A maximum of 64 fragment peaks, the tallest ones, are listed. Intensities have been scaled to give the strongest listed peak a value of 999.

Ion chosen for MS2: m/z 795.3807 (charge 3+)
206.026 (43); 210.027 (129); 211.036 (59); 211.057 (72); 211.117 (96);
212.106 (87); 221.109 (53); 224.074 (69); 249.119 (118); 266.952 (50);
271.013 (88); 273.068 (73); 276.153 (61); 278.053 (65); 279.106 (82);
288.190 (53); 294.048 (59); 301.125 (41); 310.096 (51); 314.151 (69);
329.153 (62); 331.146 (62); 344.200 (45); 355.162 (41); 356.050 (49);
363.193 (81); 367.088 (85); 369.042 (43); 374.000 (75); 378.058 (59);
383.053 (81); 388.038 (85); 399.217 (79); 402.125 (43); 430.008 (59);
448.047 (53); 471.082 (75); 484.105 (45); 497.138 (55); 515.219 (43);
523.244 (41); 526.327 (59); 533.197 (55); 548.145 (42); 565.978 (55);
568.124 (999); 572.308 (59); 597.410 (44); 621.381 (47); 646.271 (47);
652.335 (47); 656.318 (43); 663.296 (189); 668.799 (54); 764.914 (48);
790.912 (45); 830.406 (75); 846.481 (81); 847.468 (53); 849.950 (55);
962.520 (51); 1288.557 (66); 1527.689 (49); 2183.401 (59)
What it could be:
#1 MFVGNNPNVDFTSDPFVNIEK: tentative, 60%
#2 other: tentative, 40%
Neutral mass: 2383.120 Da
Peak assignments: 276.153 is y2; 846.481 is y7; 663.296 is b6; 646.271 is b6-NH3

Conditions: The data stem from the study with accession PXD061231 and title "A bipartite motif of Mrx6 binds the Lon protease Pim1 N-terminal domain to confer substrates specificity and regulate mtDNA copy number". The sample derives from Saccharomyces cerevisiae. The sample: material: mitochondria. The protein sample was treated with trypsin for digestion. Data acquired on impact II. Peaks come from MaxQuant's processed lists, in which most multiply charged fragments are given as 1+.